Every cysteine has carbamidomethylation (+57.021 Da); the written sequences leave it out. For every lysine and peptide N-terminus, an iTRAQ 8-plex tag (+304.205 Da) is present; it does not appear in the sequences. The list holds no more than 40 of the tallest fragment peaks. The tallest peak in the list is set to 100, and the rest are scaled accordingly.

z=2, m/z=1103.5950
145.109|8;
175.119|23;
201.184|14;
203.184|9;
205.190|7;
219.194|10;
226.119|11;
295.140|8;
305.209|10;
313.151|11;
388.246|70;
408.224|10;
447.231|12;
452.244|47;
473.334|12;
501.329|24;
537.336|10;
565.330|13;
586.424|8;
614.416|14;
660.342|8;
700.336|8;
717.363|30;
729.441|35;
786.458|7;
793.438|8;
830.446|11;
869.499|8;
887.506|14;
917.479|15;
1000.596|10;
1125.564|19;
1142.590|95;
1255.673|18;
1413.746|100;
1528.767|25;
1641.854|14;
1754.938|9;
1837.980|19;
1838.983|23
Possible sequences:
- M[Oxidation]LLDGTLPQSIGGGVGQSR | 99%
Mods: oxidation on M1; Theoretical neutral mass: 2205.1730 Da; Matched intensity: 69%; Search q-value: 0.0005; Taxon: Phaeodactylum tricornutum; Order not shown by the fragments: G5-T6, P8-Q9, G13-V15, G16-S18
Annotated peaks:
y1: 175.119
int PQ: 226.119
int PQS-H2O: 295.140
int PQS: 313.151
y4: 447.231
b1: 452.244
a2: 537.336
b2: 565.330
b3-CH4SO: 614.416
y7: 660.342
y8-NH3: 700.336
y8: 717.363
b4-CH4SO: 729.441
b4: 793.438
y9: 830.446
y10: 917.479
b7-CH4SO: 1000.596
y12-NH3: 1125.564
y12: 1142.590
y13: 1255.673
y15: 1413.746
y16: 1528.767
y17: 1641.854
y18: 1754.938

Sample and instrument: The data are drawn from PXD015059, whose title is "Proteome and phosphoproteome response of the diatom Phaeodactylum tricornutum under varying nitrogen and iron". The sample was prepared from Phaeodactylum tricornutum. Sample conditions: material: cells. Protein cleavage by trypsin. Spectrometer: LTQ Orbitrap Velos.